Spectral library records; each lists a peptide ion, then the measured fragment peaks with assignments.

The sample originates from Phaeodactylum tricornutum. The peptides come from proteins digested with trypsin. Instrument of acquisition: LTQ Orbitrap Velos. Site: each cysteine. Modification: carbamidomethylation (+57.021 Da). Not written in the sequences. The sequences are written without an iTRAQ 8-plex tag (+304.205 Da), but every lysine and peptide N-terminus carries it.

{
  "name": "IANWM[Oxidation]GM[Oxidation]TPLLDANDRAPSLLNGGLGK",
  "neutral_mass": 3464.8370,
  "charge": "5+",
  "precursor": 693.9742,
  "msms": [[130.065, 4], [136.076, 3], [159.091, 7, "imm W"], [172.071, 6, "internal NG"], [183.148, 3, "internal PL-CO"], [211.144, 4, "internal PL"], [219.194, 9], [229.093, 4, "internal NGG"], [305.211, 7, "tag ion"], [311.215, 7, "y3(2+)"], [372.194, 5], [395.230, 4], [418.296, 11, "b1"], [438.746, 6], [439.253, 5, "internal PLLD"], [451.316, 21, "y1"], [461.318, 9], [468.749, 4], [489.334, 5, "b2"], [497.258, 4], [507.342, 4], [508.338, 100, "y2"], [523.316, 4], [550.693, 4], [570.776, 4], [575.797, 3], [595.368, 6], [603.375, 13, "b3"], [612.292, 4], [621.301, 8], [621.424, 11, "y3"], [632.334, 3], [644.304, 4], [655.405, 8], [658.349, 8], [678.445, 9, "y4"], [728.941, 7], [735.467, 9, "y5"], [736.760, 4], [742.438, 6], [768.656, 9], [768.915, 9], [769.167, 5], [789.453, 9, "b4"], [792.055, 5], [792.716, 3], [793.430, 4], [793.681, 6], [821.432, 3], [823.750, 6], [825.037, 4], [829.757, 4], [849.506, 6, "y6"], [936.489, 5, "b5"], [972.460, 3], [993.519, 4, "b6"], [1104.543, 4], [1140.547, 3, "b7"], [1188.073, 5], [1196.085, 4, "b19(2+)"], [1221.642, 3], [1241.597, 7, "b8"], [1252.630, 4, "b20(2+)"], [1253.128, 12, "b20(2+) iso1"]]
}
Certainty: near certain, 99%

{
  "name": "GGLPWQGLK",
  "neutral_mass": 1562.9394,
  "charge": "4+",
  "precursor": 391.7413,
  "msms": [[101.071, 8, "imm Q"], [125.071, 6], [130.065, 9], [141.094, 3], [143.101, 3], [143.118, 12, "internal GL-CO"], [145.107, 4], [147.108, 3], [149.023, 5], [153.109, 44], [159.092, 12, "imm W"], [170.060, 4], [171.113, 2, "internal GL"], [172.125, 3], [174.131, 6], [186.087, 3, "internal QG"], [201.184, 12], [203.183, 5], [205.191, 2], [219.194, 16], [221.194, 7], [223.201, 4], [226.161, 6, "y1(2+)"], [256.144, 19, "internal PW-CO"], [263.163, 5], [266.672, 2], [272.494, 4], [282.704, 5, "y2(2+)"], [283.139, 2], [284.139, 26, "internal PW"], [298.119, 3], [301.166, 4], [305.209, 10, "tag ion"], [315.146, 3, "internal WQ"], [315.200, 8], [362.232, 10, "b1"], [366.238, 9], [400.161, 2], [404.278, 6], [412.198, 16, "internal PWQ"], [419.253, 100, "b2"], [425.261, 3], [435.242, 3], [450.317, 4], [451.316, 94, "y1"], [452.191, 3], [468.282, 3, "y5(2+)"], [469.219, 24, "internal PWQG"], [500.778, 9], [504.342, 27, "a3"], [508.294, 3, "y6-NH3(2+)"], [516.810, 17, "y6(2+)"], [523.248, 3], [532.337, 87, "b3"], [554.310, 2], [564.398, 8, "y2"], [582.301, 3, "internal PWQGL"], [621.421, 34, "y3"], [728.409, 3], [731.464, 3, "y4-H2O"], [732.453, 10, "y4-NH3"], [749.479, 12, "y4"], [815.470, 7, "b5"], [935.561, 2, "y5"]]
}
Certainty: near certain, 99%

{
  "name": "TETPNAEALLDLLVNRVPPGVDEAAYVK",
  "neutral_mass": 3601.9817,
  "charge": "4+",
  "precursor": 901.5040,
  "msms": [[136.075, 5, "imm Y"], [199.107, 2, "internal TP"], [219.194, 6], [223.201, 3], [305.208, 4], [351.202, 4, "internal VPPG"], [451.314, 34, "y1"], [459.743, 3], [466.230, 6, "internal PPGVD"], [524.265, 10], [535.301, 3, "b2"], [550.383, 25, "y2"], [559.783, 17], [595.273, 7, "internal PPGVDE"], [614.376, 2], [616.322, 13], [636.344, 4, "b3"], [666.308, 11], [672.867, 7], [685.716, 2], [713.444, 22, "y3"], [724.895, 4], [725.395, 56, "y11(2+)"], [729.395, 3], [730.381, 6], [737.345, 13], [743.424, 5], [784.481, 15, "y4"], [785.506, 3], [786.920, 3], [801.936, 3], [842.498, 3], [843.460, 3], [852.973, 2, "y13(2+)"], [855.519, 4, "y5"], [864.514, 2], [891.976, 4], [910.006, 6, "y14(2+)"], [943.544, 5], [959.536, 11, "y15(2+)"], [1016.078, 6, "y16(2+)"], [1028.070, 16, "b16(2+)"], [1047.525, 3, "b7"], [1063.609, 14, "y17-H2O(2+)"], [1069.584, 2], [1072.594, 11], [1073.137, 3], [1077.097, 5], [1077.604, 100, "b17(2+)"], [1079.078, 3], [1100.588, 2], [1118.556, 10, "b8"], [1126.641, 3], [1130.131, 6, "y18(2+)"], [1171.651, 3], [1186.680, 2, "y19(2+)"], [1231.647, 4, "b9"], [1252.701, 3, "b21(2+)"], [1285.686, 4], [1310.728, 3], [1352.731, 3, "y10"], [1445.751, 3, "b25(2+)"], [1446.272, 4], [1489.779, 4]]
}
Certainty: near certain, 99%